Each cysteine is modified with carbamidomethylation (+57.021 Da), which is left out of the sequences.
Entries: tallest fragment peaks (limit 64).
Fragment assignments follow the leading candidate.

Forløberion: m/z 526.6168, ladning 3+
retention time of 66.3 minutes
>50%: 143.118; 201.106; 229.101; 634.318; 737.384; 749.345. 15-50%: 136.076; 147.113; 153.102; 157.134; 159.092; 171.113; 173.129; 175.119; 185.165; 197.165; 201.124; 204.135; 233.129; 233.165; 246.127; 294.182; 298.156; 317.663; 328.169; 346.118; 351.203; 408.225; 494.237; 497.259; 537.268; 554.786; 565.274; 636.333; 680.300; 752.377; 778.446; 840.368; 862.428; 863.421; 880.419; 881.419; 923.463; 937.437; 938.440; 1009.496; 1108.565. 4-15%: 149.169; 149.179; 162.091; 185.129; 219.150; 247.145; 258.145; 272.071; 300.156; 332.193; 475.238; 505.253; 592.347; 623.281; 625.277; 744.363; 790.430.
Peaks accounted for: [(175.119, "y1 +R"), (497.259, "y4 +GQH"), (634.318, "y5 +H"), (317.663, "y5^2"), (749.345, "y6 +N[Deamidated]"), (862.428, "y7 +L"), (1009.496, "y8 +F"), (505.253, "y8^2"), (1108.565, "y9 +V"), (554.786, "y9^2"), (328.169, "internal PMV"), (475.238, "internal PMVF")]
Best hit: KIPMVFLN[Deamidated]HGQHR
Conf.: 0.99
Other possibilities: none
Elemental formula: C71H112N22O17S
Calculated monoisotopic mass: 1576.8297 Da
Error: -0.7 ppm
Intensity explained: 24%
Bonds covered: 7 of 12
From protein: 2-hydroxyglutaryl-CoA dehydratase D-component (hgdB, D5RC19)
Location: 118-130
Order not fixed by the main ion series: K1-M4, G10-H12

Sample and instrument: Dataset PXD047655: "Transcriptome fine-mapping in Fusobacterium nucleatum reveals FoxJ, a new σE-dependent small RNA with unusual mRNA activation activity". The material is from Fusobacterium nucleatum subsp. nucleatum ATCC 23726. Digestion: trypsin. Fragmentation was carried out by HCD, with Orbitrap Fusion as the instrument.